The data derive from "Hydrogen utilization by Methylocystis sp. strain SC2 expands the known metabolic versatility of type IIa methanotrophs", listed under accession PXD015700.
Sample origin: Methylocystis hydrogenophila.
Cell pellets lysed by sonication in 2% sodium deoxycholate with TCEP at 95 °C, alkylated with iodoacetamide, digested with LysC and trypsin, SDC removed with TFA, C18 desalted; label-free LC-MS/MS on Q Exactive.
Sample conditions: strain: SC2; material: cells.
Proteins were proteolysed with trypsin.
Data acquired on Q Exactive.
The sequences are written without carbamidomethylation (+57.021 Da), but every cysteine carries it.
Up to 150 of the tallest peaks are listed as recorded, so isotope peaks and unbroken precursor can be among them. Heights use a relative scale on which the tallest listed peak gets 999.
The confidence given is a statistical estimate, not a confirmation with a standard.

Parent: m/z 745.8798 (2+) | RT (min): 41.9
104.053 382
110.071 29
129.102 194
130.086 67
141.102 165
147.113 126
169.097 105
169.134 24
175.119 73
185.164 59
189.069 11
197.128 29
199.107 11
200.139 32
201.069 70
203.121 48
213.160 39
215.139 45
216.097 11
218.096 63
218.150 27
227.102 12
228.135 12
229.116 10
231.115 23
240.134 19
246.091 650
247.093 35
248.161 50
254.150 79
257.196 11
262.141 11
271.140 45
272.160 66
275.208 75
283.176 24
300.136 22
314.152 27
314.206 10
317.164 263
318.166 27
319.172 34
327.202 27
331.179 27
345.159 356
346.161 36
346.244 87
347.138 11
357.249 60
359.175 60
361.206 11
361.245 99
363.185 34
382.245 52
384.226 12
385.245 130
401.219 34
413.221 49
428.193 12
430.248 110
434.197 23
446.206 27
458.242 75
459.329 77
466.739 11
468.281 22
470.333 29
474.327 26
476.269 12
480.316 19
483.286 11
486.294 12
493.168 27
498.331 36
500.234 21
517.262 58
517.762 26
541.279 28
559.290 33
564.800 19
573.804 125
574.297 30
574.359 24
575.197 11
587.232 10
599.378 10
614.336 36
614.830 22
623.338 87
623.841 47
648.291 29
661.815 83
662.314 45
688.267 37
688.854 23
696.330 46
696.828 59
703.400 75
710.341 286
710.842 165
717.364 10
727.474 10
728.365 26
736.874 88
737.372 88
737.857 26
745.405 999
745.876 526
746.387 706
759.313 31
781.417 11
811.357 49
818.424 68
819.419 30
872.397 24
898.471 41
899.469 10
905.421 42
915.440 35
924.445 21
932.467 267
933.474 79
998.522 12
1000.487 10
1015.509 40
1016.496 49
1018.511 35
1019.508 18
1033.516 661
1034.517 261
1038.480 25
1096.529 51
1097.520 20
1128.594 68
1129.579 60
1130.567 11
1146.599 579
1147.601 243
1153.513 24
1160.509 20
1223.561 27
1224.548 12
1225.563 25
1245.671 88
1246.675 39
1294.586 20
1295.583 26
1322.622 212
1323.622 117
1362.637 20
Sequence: GGMVLTNDEDIAKK
Assignment confidence: 0.99
Alternatives: none
Monoisotopic mass: 1489.7446 Da
Precursor error: +0.3 ppm
Bond coverage: 13 of 13
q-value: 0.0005
Protein: Serine hydroxymethyltransferase (glyA_2, A0A9W6GTI2)
Residues: 240-253
Order taken from the database: none
Assigned peaks: imm M at 104.05 | y1-H2O+ at 129.10 | y1-NH3+ at 130.09 | y1+ at 147.11 | internal VL-CO at 185.16 | internal GM at 189.07 | internal AK at 200.14 | internal MV-CO at 203.12 | internal VL at 213.16 | internal LT at 215.14 | internal TN at 216.10 | a3+ at 218.10 | internal DI at 229.12 | internal MV at 231.12 | b3+ at 246.09 | b3+ M+1 at 247.09 | y2-H2O+ at 257.20 | y2+ at 275.21 | internal VLT at 314.21 | a4+ at 317.16 | a4+ M+1 at 318.17 | b4+ at 345.16 | b4+ M+1 at 346.16 | y3+ at 346.24 | internal GMVL at 401.22 | a5+ at 430.25 | b5+ at 458.24 | y4+ at 459.33 | y8++ at 466.74 | y9++ at 517.26 | y9++ M+1 at 517.76 | b6-H2O+ at 541.28 | b6+ at 559.29 | y10-H2O++ at 564.80 | y10++ at 573.80 | y5+ at 574.36 | y11-H2O++ at 614.34 | y11-NH3++ at 614.83 | y11++ at 623.34 | y11++ M+1 at 623.84 | y12++ at 688.85 | y6+ at 703.40 | y13++ at 717.36 | precursor-H2O++ at 736.87 | precursor-NH3++ at 737.37 | precursor++ at 745.88 | y7+ at 818.42 | y8-NH3+ at 915.44 | y8+ at 932.47 | y8+ M+1 at 933.47 | y9-H2O+ at 1015.51 | y9-NH3+ at 1016.50 | y9+ at 1033.52 | y9+ M+1 at 1034.52 | y10-H2O+ at 1128.59 | y10-NH3+ at 1129.58 | y10+ at 1146.60 | y10+ M+1 at 1147.60 | y11+ at 1245.67 | y11+ M+1 at 1246.68
Probably co-isolated: VPAANNIYVDDSGR (2+, m/z 745.86): y1+ at 175.12 | b2+ at 197.13 | y3+ at 319.17 | y4+ at 434.20 | y6+ at 648.29 | y7+ at 811.36 | y8+ at 924.45 | y9+ at 1038.48 | y11+ at 1223.56